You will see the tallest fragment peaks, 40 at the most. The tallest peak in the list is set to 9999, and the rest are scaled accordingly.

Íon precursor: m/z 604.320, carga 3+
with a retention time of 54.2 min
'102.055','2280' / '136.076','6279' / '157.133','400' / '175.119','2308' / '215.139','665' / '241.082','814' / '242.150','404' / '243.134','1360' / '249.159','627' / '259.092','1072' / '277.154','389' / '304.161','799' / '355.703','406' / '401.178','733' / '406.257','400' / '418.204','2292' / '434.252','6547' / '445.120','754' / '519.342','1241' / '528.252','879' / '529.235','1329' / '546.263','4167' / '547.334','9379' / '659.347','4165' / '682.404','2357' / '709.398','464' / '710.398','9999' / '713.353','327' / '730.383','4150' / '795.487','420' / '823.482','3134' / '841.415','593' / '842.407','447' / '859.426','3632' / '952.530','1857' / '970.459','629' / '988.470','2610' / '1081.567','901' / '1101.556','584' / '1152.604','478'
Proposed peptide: [iTRAQ8plex]-ELYLEEALQNER 0.99
PTMs: an iTRAQ 8-plex tag on the N-terminus; Chemical formula: C72[13C]7H127N20[15N]O27; Monoisotopic mass: 1809.9415 Da; Matched intensity: 98%; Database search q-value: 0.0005
Annotation:
102.055 immonium E
136.076 immonium Y
175.119 y1
215.139 int(LE-CO)
241.082 int(EE-H2O)
242.150 int(LQ)
243.134 int(LE)
249.159 int(LY-CO)
259.092 int(EE)
277.154 int(LY)
304.161 y2
401.178 y3-NH3
406.257 a1
418.204 y3
434.252 b1
519.342 a2
528.252 y4-H2O
529.235 y4-NH3
546.263 y4
547.334 b2
659.347 y5
682.404 a3
710.398 b3
713.353 y6-NH3
730.383 y6
795.487 a4
823.482 b4
841.415 y7-H2O
842.407 y7-NH3
859.426 y7
952.530 b5
970.459 y8-H2O
988.470 y8
1081.567 b6
1101.556 y9
1152.604 b7

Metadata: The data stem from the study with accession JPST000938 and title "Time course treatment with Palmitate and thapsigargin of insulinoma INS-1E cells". Organism: Rattus rattus. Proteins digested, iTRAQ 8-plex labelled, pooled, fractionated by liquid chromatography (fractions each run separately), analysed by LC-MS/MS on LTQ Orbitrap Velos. Experimental condition: material: INS-1E insulinoma cells; strain: INS-1E. The peptides result from digestion with trypsin. Instrument: LTQ Orbitrap Velos; fragmentation: HCD.